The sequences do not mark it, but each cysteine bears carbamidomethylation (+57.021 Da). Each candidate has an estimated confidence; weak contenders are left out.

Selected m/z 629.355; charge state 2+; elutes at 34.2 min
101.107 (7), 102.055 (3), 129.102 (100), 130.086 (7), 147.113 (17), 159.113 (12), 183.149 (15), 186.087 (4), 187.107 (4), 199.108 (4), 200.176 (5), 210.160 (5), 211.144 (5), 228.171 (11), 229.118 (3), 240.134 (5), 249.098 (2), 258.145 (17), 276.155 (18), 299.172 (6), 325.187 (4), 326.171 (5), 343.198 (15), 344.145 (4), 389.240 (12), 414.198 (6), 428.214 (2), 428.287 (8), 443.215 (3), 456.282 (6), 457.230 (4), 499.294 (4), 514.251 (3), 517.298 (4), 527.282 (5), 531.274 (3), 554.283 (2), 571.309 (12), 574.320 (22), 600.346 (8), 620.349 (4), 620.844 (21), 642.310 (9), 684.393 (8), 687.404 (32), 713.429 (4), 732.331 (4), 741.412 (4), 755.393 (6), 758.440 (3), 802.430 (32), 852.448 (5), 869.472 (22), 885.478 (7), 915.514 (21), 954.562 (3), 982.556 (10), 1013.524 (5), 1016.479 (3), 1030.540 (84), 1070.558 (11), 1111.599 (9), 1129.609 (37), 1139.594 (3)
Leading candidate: KVDIDLGQIEK, secure, 99%
Chemical formula: C55H96N14O19 | Bond coverage: 10 of 10 | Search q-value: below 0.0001 | Protein: Glutamine--fructose-6-phosphate aminotransferase [isomerizing] (glmS, A0A1P8JKJ2) | Location: 241-251 | Order taken from the database: none
Fragment matches: y1 (147.113); y2 (276.155); y3 (389.240); y4 (517.298); y5 (574.320); y6 (687.404); y7 (802.430); y8 (915.514); y9 (1030.540); y10 (1129.609); b2 (228.171); b3 (343.198); b4 (456.282); b5 (571.309); b6 (684.393); b7 (741.412); b8 (869.472); b9 (982.556); b10 (1111.599); y1-H2O (129.102); y1-NH3 (130.086); y2-H2O (258.145); y9-NH3 (1013.524); b2-H2O (210.160); b2-NH3 (211.144); b3-H2O (325.187); b3-NH3 (326.171); b5-NH3 (554.283); b8-NH3 (852.448); a1 (101.107); a2 (200.176); a4 (428.287); a9 (954.562); p-H2O++ (620.349); p-NH3++ (620.844); internal GQ (186.087); internal DI (229.118); internal LGQ (299.172); internal DID (344.145); internal DLGQ (414.198); internal GQIE (428.214); internal VDID (443.215); internal DIDL (457.230); Imm-E (102.055)
Further peaks fit a co-eluting peptide: SVGGAGDITGGLPR (2+), giving b2 (187.107); y6 (600.346); y7 (713.429); y9 (885.478); y12 (1070.558)

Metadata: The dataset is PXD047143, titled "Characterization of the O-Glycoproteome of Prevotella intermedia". This sample is of Prevotella intermedia ATCC 25611 = DSM 20706 origin. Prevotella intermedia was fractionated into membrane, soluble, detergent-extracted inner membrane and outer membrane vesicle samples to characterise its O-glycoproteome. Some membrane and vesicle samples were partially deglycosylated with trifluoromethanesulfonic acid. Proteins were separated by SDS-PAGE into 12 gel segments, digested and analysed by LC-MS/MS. Conditions of this sample: strain: ATCC 25611. Enzyme: trypsin. Data acquired on Orbitrap Fusion Lumos.